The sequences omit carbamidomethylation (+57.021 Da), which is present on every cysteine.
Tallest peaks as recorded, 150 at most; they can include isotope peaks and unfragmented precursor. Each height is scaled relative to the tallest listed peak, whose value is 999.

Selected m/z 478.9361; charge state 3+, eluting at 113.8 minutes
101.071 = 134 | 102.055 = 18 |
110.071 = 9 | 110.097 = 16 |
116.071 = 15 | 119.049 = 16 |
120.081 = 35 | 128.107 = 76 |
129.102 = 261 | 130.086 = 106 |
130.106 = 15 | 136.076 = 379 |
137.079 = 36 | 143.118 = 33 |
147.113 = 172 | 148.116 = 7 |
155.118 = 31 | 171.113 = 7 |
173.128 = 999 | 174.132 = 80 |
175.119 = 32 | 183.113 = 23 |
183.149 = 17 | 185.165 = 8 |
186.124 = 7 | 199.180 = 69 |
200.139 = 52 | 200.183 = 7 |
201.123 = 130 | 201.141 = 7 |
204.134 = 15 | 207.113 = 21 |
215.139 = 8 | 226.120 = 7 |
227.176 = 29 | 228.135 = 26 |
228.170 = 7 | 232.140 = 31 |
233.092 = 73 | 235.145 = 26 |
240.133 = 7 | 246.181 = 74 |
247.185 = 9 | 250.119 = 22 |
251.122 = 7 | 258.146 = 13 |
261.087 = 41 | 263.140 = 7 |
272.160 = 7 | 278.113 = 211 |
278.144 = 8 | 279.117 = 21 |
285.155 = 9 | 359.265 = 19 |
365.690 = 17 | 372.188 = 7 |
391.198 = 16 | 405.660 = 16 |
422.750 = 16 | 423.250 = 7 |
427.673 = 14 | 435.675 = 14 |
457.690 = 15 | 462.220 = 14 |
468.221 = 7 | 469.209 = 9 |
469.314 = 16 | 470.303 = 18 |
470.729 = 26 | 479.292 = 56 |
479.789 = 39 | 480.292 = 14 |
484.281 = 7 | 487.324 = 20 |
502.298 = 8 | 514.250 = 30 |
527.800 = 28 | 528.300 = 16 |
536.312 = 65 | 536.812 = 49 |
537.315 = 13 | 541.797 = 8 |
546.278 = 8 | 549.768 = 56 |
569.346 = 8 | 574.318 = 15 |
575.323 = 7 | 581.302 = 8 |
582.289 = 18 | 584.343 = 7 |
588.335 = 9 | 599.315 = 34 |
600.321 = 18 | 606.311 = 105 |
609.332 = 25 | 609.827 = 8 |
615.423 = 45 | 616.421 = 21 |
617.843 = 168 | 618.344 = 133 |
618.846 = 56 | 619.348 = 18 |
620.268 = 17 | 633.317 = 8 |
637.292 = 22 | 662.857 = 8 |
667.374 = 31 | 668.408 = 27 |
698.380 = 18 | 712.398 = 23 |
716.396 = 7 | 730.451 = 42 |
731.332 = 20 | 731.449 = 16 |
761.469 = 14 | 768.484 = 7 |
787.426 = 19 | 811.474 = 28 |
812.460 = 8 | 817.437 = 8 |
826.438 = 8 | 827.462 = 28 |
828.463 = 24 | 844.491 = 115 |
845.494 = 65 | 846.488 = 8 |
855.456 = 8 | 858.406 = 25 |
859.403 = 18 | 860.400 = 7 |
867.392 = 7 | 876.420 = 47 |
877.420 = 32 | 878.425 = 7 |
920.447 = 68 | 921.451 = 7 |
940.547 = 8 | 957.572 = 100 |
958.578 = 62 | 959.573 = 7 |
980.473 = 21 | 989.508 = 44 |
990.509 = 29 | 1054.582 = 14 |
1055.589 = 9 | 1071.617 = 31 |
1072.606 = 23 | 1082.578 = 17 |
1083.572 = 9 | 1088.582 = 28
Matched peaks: 101.071 -> imm. Q, 129.102 -> y1-H2O, 130.086 -> y1-NH3, 130.106 -> y1-H2O M+1, 136.076 -> imm. Y, 137.079 -> imm. Y M+1, 147.113 -> y1, 148.116 -> y1 M+1, 173.128 -> a2, 174.132 -> a2 M+1, 183.113 -> b2-H2O, 200.139 -> int(NL-CO), 201.123 -> b2, 201.141 -> int(NL-CO) M+1, 228.135 -> int(NL), 228.170 -> y2-H2O, 235.145 -> int(VY-CO), 246.181 -> y2, 247.185 -> y2 M+1, 250.119 -> int(YN-CO), 251.122 -> int(YN-CO) M+1, 263.140 -> int(VY), 278.113 -> int(YN), 279.117 -> int(YN) M+1, 359.265 -> y3, 372.188 -> int(DKQ), 391.198 -> int(YNL), 422.750 -> y7++, 423.250 -> y7++ M+1, 469.314 -> y4-H2O, 487.324 -> y4, 527.800 -> y9-NH3++, 528.300 -> y9-NH3++ M+1, 536.312 -> y9++, 536.812 -> y9++ M+1, 537.315 -> y9++ M+2, 609.332 -> y10-NH3++, 615.423 -> y5, 616.421 -> y5 M+1, 617.843 -> y10++, 618.344 -> y10++ M+1, 618.846 -> y10++ M+2, 619.348 -> y10++ M+3, 667.374 -> y11++, 730.451 -> y6, 731.449 -> y6 M+1, 827.462 -> y7-NH3, 828.463 -> y7-NH3 M+1, 844.491 -> y7, 845.494 -> y7 M+1, 940.547 -> y8-NH3, 957.572 -> y8, 958.578 -> y8 M+1, 959.573 -> y8 M+2, 1054.582 -> y9-NH3, 1055.589 -> y9-NH3 M+1, 1071.617 -> y9
Peptide candidates:
#1 TVYNLNDKQIVK, probability 99%
PTMs: none
Mass error: -0.9 ppm
Explained intensity: 68%
Bond coverage: 11 of 11
Observed mass: 1433.786 Da
Order not shown by the fragments: none

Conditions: Organism(s): Homo sapiens. The sample: material: cell line; strain: PEO1. Proteolysis was carried out with trypsin. The data were collected using HCD fragmentation.